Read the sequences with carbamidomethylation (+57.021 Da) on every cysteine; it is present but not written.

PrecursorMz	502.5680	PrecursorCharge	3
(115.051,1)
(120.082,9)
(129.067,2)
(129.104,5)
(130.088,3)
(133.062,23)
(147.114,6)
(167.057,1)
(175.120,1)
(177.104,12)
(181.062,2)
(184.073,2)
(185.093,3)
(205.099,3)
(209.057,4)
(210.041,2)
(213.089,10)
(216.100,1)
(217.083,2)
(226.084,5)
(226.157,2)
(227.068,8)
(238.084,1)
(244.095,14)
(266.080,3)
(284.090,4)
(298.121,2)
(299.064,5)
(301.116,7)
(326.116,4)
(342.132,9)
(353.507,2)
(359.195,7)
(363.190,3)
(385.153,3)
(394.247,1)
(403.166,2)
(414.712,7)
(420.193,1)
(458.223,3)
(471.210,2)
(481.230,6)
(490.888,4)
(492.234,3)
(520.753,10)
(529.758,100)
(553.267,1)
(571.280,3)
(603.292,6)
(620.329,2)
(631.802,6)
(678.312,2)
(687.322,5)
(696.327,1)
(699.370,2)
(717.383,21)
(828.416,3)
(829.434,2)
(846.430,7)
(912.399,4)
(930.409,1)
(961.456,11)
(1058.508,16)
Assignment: DQGFPDEPKESEK (near certain, 99%)
Modified residues: none | Formula: C64H96N16O26 | Calculated monoisotopic mass: 1504.6682 Da | Precursor mass error: +9.3 ppm | Matched intensity: 80% | Protein: Neutrophil cytosol factor 2 (NCF2, P19878) | Organism: Homo sapiens | Neutral mass: 1504.682 Da | Stretches of unproven order: D1-Q2, S11-E12
Peak labels:
120.082  imm. F
129.104  y1-H2O
130.088  y1-NH3
147.114  y1
177.104  internal-GF-CO
185.093  internal-PD-CO
205.099  internal-GF
213.089  internal-PD
216.100  a2
217.083  internal-ES
226.084  b2-H2O
226.157  internal-PK
227.068  b2-NH3
244.095  b2
284.090  b3-NH3
301.116  b3
342.132  internal-PDE
359.195  y6(2+)
363.190  y3
414.712  y7-H2O(2+)
481.230  y8(2+)
492.234  y4
520.753  y9-H2O(2+)
529.758  y9(2+)
571.280  internal-PKESE
603.292  y10(2+)
620.329  y5
631.802  y11(2+)
687.322  y12-NH3(2+)
696.327  internal-PDEPKE
699.370  y6-H2O
717.383  y6
828.416  y7-H2O
846.430  y7
961.456  y8
1058.508  y9

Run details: The sample derives from Homo sapiens. Tandem mass spectra were obtained by HCD.